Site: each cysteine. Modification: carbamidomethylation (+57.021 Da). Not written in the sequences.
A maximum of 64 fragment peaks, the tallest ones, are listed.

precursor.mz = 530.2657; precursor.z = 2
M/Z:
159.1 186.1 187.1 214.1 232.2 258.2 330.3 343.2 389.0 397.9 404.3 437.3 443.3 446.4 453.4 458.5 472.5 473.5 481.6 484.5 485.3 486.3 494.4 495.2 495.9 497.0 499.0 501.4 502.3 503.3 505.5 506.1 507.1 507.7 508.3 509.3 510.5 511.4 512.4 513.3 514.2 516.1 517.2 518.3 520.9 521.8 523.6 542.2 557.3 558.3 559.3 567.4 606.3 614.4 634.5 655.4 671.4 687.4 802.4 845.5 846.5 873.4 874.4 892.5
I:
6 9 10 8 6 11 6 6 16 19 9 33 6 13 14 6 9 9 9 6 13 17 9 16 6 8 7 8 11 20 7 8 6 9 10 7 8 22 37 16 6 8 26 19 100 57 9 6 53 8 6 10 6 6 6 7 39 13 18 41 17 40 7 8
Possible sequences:
  SVAMNPDIGR 0.99
Formula: C43H74N14O15S | Matched intensity: 40% | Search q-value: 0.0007 | Measured neutral mass: 1058.517 Da
Assignments:
y2	232.2
y5	557.3
y6	671.4
y7	802.4
y8	873.4
y8++	437.3
b2	187.1
b3	258.2
b5	503.3
y2-H2O	214.1
b5-H2O	485.3
b5-NH3	486.3
a2	159.1
parent-H2O++	520.9
y5 isotope	558.3
y8 isotope	874.4

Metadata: This one is from Magallana gigas. Conditions of this sample: material: gill mitochondria; extract: phosphoprotein-enriched mitochondrial proteins. Proteolysis was carried out with trypsin. Fragment tolerance: 0.5 m/z.